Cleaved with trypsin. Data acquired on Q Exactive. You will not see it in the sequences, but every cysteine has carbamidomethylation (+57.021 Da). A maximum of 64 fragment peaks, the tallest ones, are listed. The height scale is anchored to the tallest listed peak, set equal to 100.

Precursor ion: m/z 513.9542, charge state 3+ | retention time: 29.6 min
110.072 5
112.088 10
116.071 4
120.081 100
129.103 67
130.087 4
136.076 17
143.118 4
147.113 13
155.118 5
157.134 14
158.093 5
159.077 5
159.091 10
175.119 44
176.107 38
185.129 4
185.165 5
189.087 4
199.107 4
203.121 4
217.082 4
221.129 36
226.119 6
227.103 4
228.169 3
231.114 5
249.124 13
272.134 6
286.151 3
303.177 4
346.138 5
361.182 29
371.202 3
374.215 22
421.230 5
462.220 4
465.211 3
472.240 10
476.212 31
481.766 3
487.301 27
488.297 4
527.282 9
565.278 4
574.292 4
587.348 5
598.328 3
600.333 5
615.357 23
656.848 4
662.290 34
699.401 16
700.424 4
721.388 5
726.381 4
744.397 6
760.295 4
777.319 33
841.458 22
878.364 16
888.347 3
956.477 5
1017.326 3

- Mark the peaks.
  * 175.119 = y1
* 303.177 = y2
* 374.215 = y3
* 487.301 = y4
* 615.357 = y5
* 744.397 = y6
* 841.458 = y7
* 421.230 = y7 2+
* 956.477 = y8
* 656.848 = y11 2+
* 228.169 = b2
* 699.401 = b6
* 527.282 = b9 2+
* 158.093 = y1-NH3
* 286.151 = y2-NH3
* 598.328 = y5-NH3
* 726.381 = y6-H2O
* 472.240 = internal-DKLD
* 112.088 = immonium R-NH3

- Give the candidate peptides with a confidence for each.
  1) VKDKLDPEQLAQR [99%]